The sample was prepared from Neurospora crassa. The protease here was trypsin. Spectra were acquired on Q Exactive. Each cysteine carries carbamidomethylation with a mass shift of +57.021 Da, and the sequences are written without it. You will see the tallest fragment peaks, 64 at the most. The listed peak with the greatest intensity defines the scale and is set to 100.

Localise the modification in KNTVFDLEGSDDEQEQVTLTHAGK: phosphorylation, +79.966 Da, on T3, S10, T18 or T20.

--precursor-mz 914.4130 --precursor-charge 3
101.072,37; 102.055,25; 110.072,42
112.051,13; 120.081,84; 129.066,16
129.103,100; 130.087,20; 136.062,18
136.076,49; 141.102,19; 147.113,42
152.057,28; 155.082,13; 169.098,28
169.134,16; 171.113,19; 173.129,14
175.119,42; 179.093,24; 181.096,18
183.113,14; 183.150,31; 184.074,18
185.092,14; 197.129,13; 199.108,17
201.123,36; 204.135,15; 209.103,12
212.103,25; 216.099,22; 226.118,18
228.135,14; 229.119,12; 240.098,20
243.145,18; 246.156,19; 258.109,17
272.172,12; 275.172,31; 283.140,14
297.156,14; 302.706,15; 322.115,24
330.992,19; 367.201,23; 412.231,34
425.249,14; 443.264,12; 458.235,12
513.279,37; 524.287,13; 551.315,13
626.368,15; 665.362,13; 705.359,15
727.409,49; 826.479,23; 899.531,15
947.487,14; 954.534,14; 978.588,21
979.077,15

Fits S10, not T3: b4 at 443.264, b6 at 705.359 and b8 at 947.487. The ions y7 at 727.409, y8 at 826.479 and y9 at 954.534 fit S10 and not T18. The signal assigned to y5 at 513.279, y7 at 727.409 and y8 at 826.479 is compatible with S10 and not with T20. The peptide is KNTVFDLEGS[Phospho]DDEQEQVTLTHAGK; the site is S10.

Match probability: 0.99
Peak identities: 129.103 [y1-18], 120.081 [imm F], 727.409 [y7], 110.072 [imm H], 147.113 [y1], 513.279 [y5], 101.072 [imm Q], 412.231 [y4], 275.172 [y3], 102.055 [imm E], 826.479 [y8], 130.087 [y1-17], 226.118 [b2-17], 243.145 [b2], 204.135 [y2], 705.359 [b6], 626.368 [y6], 425.249 [b4-18], 947.487 [b8], 954.534 [y9], 443.264 [b4]